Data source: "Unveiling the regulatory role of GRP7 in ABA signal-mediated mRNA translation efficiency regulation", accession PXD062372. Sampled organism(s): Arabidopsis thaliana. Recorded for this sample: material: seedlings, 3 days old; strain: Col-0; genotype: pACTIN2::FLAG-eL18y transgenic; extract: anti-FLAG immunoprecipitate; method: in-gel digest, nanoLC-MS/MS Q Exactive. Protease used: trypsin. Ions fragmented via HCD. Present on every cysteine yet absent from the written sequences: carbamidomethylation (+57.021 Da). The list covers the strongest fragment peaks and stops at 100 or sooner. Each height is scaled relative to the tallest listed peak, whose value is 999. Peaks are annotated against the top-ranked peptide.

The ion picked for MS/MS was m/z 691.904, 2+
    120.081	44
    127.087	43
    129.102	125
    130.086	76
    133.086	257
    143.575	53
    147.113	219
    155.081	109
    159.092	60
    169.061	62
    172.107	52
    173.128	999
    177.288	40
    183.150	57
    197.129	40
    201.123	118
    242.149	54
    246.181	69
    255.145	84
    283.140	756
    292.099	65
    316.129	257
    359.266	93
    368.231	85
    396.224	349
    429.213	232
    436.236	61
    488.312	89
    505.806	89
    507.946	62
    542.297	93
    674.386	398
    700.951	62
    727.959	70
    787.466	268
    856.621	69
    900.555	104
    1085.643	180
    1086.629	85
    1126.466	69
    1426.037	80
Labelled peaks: y1 +K (147.113) | y2 +V (246.181) | y3 +I (359.266) | y4 +E (488.312) | y5 +W (674.386) | y6 +I (787.466) | y7 +L (900.555) | y9 +GQ (1085.643) | b2 +TV (201.123) | y1-H2O (129.102) | y1-NH3 (130.086) | y8-H2O++ (505.806) | a2 (173.128) | internal PG-CO (127.087) | internal PG (155.081) | internal VP (197.129) | internal QL (242.149) | internal PGQ (283.140) | internal WE (316.129) | internal PGQL (396.224) | internal IWE (429.213) | internal LIWE (542.297) | W immonium (159.092)
Proposed peptide: TVPGQLIWEIVK (0.99)
PTMs: none | Monoisotopic mass: 1381.7969 Da | Measured neutral mass: 1381.793 Da | Peptide ends: one end was not made by the enzyme | Stretches of unproven order: T1-V2, G4-Q5